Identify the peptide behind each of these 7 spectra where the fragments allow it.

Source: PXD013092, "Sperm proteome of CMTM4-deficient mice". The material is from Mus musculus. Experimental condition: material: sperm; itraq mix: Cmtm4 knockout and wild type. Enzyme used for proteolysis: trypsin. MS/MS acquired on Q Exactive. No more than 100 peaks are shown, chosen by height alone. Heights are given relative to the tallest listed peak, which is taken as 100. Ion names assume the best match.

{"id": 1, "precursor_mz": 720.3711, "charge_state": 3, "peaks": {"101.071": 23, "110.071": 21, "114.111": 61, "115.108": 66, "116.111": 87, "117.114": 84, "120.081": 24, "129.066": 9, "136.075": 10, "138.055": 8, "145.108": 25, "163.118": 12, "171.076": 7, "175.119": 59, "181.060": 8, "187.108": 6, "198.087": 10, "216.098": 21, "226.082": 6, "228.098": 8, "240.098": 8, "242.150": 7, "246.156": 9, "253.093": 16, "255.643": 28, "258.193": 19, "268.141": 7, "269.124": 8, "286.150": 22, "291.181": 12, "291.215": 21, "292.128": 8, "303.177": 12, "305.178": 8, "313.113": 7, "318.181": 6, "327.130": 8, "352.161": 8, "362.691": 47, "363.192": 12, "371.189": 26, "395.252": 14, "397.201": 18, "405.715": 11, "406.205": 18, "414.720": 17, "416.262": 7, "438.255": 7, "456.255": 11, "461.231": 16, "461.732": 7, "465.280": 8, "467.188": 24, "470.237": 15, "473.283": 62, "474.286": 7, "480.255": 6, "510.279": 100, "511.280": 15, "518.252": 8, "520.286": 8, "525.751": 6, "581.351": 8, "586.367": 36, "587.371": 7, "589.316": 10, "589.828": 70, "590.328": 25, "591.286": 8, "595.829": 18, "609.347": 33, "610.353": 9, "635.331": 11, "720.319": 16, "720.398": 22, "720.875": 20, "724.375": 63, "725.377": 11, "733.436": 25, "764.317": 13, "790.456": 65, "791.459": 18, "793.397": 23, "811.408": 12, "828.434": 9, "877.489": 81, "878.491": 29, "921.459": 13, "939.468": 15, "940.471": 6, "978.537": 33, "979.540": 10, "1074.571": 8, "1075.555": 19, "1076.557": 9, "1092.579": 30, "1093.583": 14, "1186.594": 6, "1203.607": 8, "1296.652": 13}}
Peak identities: y1 175.119, y2 303.177, y3 416.262, y4 473.283, y5 586.367, y6 733.436, y7 790.456, y8 877.489, y9 978.537, y10 1092.579, b1 258.193, b2 395.252, b3 510.279, b3^2+ 255.643, b4 609.347, b4^2+ 305.178, b5 724.375, b5^2+ 362.691, b6 811.408, b6^2+ 406.205, b7 939.468, b7^2+ 470.237, b9^2+ 591.286, y2-NH3 286.150, y4-NH3 456.255, y10-H2O 1074.571, y10-NH3 1075.555, y11-NH3 1203.607, b6-H2O 793.397, b6-H2O^2+ 397.201, b7-H2O 921.459, b7-H2O^2+ 461.231, b8-NH3^2+ 525.751, a4 581.351, internal SQ-H2O 198.087, internal SQ 216.098, internal LQ 242.150, internal HD 253.093, internal SGF 292.128, internal GFL 318.181, internal HDV 352.161, internal HDVD 467.188, imm(Q) 101.071, imm(H) 110.071, imm(F) 120.081, intact tag 145.108, reporter 114.111, reporter 115.108, reporter 116.111, reporter 117.114, b5^2+ 13C 363.192, b7-H2O^2+ 13C 461.732, y4 13C 474.286, b3 13C 511.280, y5 13C 587.371, b4 13C 610.353, b5 13C 725.377, y7 13C 791.459, y8 13C 878.491, b7 13C 940.471, y9 13C 979.540, y10-NH3 13C 1076.557, y10 13C 1093.583
Hits: {"[+144.1021]-IHDVDSQQNTSGFLGLQR": "confident, 99%"}

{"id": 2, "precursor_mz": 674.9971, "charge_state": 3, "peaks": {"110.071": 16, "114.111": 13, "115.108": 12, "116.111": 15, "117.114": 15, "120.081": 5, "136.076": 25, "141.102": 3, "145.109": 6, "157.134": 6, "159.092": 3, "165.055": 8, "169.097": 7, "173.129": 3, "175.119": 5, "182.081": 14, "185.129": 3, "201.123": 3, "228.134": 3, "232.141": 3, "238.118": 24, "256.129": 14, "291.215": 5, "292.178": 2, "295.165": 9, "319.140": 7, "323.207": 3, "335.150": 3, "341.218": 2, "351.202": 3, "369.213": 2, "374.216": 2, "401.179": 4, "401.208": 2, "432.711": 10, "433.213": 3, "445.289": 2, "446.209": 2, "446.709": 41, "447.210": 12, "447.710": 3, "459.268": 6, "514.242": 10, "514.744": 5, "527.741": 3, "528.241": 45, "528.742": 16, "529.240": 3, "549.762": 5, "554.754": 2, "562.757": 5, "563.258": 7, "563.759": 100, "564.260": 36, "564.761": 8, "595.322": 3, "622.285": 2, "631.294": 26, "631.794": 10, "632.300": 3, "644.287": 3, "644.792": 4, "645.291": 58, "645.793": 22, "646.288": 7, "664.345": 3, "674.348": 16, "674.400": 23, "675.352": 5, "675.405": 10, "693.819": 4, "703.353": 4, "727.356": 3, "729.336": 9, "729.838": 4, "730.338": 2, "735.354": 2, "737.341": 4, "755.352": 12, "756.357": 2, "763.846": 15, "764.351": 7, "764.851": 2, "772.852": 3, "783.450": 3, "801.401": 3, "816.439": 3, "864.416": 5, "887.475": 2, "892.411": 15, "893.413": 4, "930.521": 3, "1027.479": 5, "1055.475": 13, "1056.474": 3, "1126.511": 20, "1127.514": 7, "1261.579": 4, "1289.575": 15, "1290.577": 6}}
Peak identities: y1 182.081, y2 295.165, b1 292.178, b4 595.322, b5 755.352, b6 892.411, b6^2+ 446.709, b7 1055.475, b7^2+ 528.241, b8 1126.511, b8^2+ 563.759, b9 1289.575, b9^2+ 645.291, b10^2+ 693.819, b11^2+ 729.336, b12^2+ 772.852, b5-H2O 737.341, b8-H2O^2+ 554.754, b12-H2O^2+ 763.846, a5 727.356, a6 864.416, a7 1027.479, a9 1261.579, internal PA-CO 141.102, internal LA-CO 157.134, internal PA 169.097, internal SL-CO 173.129, internal LA 185.129, internal SL 201.123, internal PAS-H2O 238.118, internal PAS 256.129, internal PASL 369.213, imm(H) 110.071, imm(F) 120.081, imm(Y) 136.076, intact tag 145.109, reporter 114.111, reporter 115.108, reporter 116.111, reporter 117.114, b6^2+ 13C 447.210, b6^2+ 13C2 447.710, b7^2+ 13C 528.742, b7^2+ 13C2 529.240, b8^2+ 13C 564.260, b8^2+ 13C2 564.761, b9^2+ 13C 645.793, b11^2+ 13C 729.838, b11^2+ 13C2 730.338, b5 13C 756.357, b12-H2O^2+ 13C 764.351, b12-H2O^2+ 13C2 764.851, b6 13C 893.413, b7 13C 1056.474, b8 13C 1127.514, b9 13C 1290.577
Hits: {"[+144.1021]-FTTTC[+57.0215]HYAYPASLALY": "confident, 99%"}

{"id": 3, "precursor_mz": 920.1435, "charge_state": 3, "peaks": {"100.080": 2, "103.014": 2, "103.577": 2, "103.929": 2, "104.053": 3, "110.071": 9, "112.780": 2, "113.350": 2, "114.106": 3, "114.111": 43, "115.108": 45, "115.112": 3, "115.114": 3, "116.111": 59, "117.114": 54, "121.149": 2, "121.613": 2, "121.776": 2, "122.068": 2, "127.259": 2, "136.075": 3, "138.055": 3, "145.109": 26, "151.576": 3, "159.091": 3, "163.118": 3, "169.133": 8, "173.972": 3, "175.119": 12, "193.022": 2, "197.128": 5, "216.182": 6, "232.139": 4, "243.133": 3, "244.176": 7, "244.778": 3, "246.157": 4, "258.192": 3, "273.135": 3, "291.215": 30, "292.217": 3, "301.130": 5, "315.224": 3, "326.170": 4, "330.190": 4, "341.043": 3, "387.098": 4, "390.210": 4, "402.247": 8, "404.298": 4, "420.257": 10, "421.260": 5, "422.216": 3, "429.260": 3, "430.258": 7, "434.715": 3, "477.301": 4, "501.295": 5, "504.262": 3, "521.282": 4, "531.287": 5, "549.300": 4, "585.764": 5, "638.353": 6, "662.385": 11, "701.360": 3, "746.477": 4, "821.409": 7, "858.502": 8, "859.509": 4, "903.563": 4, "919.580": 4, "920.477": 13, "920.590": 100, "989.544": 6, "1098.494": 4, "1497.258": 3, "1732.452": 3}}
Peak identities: y1 291.215, y2 420.257, y3 549.300, y4 662.385, y6 858.502, y7 989.544, b1 244.176, b2 430.258, b3 501.295, b4 638.353, y2-H2O 402.247, y3-H2O 531.287, a1 216.182, internal PV-CO 169.133, internal PV 197.128, internal LE 243.133, internal HY-CO 273.135, internal HY 301.130, internal PVE 326.170, imm(M) 104.053, imm(H) 110.071, imm(Y) 136.075, imm(W) 159.091, intact tag 145.109, reporter 114.106, reporter 114.111, reporter 115.108, reporter 115.112, reporter 115.114, reporter 116.111, reporter 117.114, y1 13C 292.217, y2 13C 421.260, y6 13C 859.509
Hits: {"[+144.1021]-VWAHYEERPVEEVMPVLEEK[+144.1021] as its M+1 isotope": "confident, 99%"}

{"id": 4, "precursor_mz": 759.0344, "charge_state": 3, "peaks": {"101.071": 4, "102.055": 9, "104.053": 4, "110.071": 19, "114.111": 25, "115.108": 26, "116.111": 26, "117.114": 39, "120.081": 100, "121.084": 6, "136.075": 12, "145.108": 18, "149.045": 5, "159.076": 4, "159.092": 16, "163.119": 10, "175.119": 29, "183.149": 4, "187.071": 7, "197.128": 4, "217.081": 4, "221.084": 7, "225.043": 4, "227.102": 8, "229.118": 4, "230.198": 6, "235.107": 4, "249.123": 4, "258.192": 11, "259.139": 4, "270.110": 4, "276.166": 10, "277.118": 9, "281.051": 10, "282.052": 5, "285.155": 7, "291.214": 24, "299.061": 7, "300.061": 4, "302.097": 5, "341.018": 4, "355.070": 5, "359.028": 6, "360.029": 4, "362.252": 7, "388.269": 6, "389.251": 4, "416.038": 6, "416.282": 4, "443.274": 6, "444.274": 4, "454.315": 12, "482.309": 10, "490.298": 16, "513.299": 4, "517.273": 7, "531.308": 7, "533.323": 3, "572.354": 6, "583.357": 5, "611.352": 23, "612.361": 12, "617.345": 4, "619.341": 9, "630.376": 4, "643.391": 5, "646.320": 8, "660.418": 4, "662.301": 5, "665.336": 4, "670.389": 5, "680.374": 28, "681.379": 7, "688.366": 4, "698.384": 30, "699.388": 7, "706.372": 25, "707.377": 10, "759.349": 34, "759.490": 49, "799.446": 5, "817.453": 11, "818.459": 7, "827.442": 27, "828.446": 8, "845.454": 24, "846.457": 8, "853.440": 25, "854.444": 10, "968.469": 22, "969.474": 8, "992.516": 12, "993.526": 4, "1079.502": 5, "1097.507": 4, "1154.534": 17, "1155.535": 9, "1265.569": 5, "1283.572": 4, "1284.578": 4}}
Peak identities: y1 175.119, y2 276.166, y3 389.251, y4 490.298, y5 619.341, y6 706.372, y7 853.440, y8 968.469, y9 1097.507, y10 1154.534, y11 1283.572, b1 258.192, b3 482.309, b4 611.352, b5 698.384, b6 845.454, b7 992.516, y2-NH3 259.139, y6-H2O 688.366, y9-H2O 1079.502, y11-H2O 1265.569, b5-H2O 680.374, b6-H2O 827.442, a1 230.198, a3 454.315, a4 583.357, a5 670.389, a6 817.453, internal EG-CO 159.076, internal EG 187.071, internal ES 217.081, internal SF 235.107, internal FE-CO 249.123, internal FE 277.118, internal GED 302.097, imm(E) 102.055, imm(F) 120.081, intact tag 145.108, reporter 114.111, reporter 115.108, reporter 116.111, reporter 117.114, imm(F) 13C 121.084, b4 13C 612.361, b5-H2O 13C 681.379, b5 13C 699.388, y6 13C 707.377, a6 13C 818.459, b6-H2O 13C 828.446, b6 13C 846.457, y7 13C 854.444, y8 13C 969.474, b7 13C 993.526, y10 13C 1155.535, y11 13C 1284.578
Hits: {"[+144.1021]-IE[-18.0106]IESFFEGEDFSETLTR": "fairly confident, 85%", "something unlisted": "doubtful, 15%"}

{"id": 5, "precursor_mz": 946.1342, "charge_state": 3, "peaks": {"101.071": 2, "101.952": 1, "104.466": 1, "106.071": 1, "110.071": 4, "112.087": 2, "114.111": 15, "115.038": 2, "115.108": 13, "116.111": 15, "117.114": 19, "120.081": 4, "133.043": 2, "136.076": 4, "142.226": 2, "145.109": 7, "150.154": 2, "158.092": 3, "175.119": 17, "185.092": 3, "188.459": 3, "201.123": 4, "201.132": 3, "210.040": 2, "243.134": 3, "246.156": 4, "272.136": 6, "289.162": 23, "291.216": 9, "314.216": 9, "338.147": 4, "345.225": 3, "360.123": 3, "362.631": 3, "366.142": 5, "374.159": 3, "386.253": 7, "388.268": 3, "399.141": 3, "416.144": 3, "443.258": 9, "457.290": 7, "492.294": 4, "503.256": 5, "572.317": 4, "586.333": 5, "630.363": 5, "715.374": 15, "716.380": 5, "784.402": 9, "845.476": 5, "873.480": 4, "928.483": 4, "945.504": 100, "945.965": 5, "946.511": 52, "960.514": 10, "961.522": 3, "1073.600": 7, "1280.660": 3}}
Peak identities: y1 175.119, y2 246.156, y3 345.225, y8 873.480, y9 960.514, y10 1073.600, b2 386.253, b3 457.290, b4 586.333, b5 715.374, y1-NH3 158.092, internal PM[+15.9949]D 360.123, imm(Q) 101.071, imm(R-NH3) 112.087, intact tag 145.109, reporter 114.111, reporter 115.108, reporter 116.111, reporter 117.114, b5 13C 716.380, y9 13C 961.522
Hits: {"[+144.1021]-QLAEEPM[+15.9949]DTDQGSTVLSAIQSEVAR as its M+1 isotope": "leaning, 75%", "[+144.1021]-QLAEEP[+15.9949]MDTDQGSTVLSAIQSEVAR as its M+1 isotope": "doubtful, 10%"}
Too few site-determining ions to place the modification firmly.

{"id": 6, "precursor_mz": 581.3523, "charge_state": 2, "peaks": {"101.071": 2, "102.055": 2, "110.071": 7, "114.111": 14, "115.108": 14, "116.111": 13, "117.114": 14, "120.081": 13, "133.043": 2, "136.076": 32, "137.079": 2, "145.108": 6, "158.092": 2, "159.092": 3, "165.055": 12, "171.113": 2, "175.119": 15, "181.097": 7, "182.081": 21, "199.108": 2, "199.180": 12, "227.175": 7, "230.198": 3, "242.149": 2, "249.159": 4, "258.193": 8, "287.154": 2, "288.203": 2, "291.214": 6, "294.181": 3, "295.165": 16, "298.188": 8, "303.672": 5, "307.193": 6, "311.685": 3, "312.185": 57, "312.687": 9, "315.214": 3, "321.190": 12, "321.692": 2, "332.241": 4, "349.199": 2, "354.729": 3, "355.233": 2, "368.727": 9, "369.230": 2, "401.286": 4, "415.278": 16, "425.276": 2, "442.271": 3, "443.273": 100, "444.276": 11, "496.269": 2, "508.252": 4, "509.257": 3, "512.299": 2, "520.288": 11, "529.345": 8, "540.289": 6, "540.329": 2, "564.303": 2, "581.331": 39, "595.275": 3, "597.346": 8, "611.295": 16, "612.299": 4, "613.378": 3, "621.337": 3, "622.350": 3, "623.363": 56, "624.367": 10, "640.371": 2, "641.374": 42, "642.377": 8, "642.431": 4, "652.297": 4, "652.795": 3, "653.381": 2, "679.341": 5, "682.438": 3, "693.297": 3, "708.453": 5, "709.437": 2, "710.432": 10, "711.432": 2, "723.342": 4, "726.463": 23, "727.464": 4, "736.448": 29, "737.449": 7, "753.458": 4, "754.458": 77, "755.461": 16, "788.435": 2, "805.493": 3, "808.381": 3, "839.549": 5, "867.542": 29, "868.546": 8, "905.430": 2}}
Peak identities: y1 182.081, y2 295.165, b1 258.193, b2 315.214, b3 443.273, b4 540.329, b5 641.374, b6 754.458, b7 867.542, b5-H2O 623.363, b6-H2O 736.448, a1 230.198, a3 415.278, a5 613.378, a6 726.463, a7 839.549, internal PT-CO 171.113, internal PT-H2O 181.097, internal PT 199.108, internal LL-CO 199.180, internal LL 227.175, internal PTLL 425.276, imm(Q) 101.071, imm(Y) 136.076, intact tag 145.108, reporter 114.111, reporter 115.108, reporter 116.111, reporter 117.114, imm(Y) 13C 137.079, b3 13C 444.276, b5-H2O 13C 624.367, b5 13C 642.377, a6 13C 727.464, b6-H2O 13C 737.449, b6 13C 755.461, b7 13C 868.546
Hits: {"[+144.1021]-IGQPTLLLY": "confident, 99%"}

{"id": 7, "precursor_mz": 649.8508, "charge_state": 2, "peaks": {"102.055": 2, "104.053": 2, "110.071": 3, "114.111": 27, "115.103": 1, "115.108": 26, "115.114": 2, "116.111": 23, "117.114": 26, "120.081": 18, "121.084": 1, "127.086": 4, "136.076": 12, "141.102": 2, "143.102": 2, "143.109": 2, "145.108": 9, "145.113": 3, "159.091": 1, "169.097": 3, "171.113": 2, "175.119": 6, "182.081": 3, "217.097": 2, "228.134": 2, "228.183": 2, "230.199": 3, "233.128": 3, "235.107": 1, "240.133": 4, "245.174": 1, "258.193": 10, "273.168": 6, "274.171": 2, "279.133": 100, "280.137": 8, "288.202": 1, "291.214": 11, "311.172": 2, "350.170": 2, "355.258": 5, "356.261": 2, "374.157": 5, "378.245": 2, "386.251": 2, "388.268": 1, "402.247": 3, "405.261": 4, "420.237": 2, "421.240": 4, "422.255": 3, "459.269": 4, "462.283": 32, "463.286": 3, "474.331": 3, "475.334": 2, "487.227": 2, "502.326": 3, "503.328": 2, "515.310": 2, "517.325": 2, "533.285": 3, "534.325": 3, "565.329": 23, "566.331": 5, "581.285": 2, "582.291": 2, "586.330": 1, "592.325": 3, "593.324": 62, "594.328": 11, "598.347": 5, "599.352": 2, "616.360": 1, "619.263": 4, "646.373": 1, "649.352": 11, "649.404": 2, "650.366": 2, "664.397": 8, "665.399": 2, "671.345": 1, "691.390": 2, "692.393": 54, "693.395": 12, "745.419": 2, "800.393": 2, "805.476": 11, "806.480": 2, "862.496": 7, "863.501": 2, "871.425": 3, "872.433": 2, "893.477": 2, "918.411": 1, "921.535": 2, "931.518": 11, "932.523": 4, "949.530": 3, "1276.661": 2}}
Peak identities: y1 182.081, y2 279.133, y3 350.170, b1 258.193, b2 405.261, b3 462.283, b4 593.324, b5 692.393, b6 805.476, b7 862.496, b8 949.530, b8-H2O 931.518, a1 230.199, a4 565.329, a5 664.397, a8 921.535, internal AP-CO 141.102, internal AP 169.097, internal LG 171.113, imm(M) 104.053, imm(F) 120.081, imm(Y) 136.076, intact tag 145.108, reporter 114.111, reporter 115.103, reporter 115.108, reporter 115.114, reporter 116.111, reporter 117.114, imm(F) 13C 121.084, y2 13C 280.137, b3 13C 463.286, a4 13C 566.331, b4 13C 594.328, a5 13C 665.399, b5 13C 693.395, b6 13C 806.480, b7 13C 863.501, b8-H2O 13C 932.523
Hits: {"[+144.1021]-LFGMVLGSAPY": "confident, 99%"}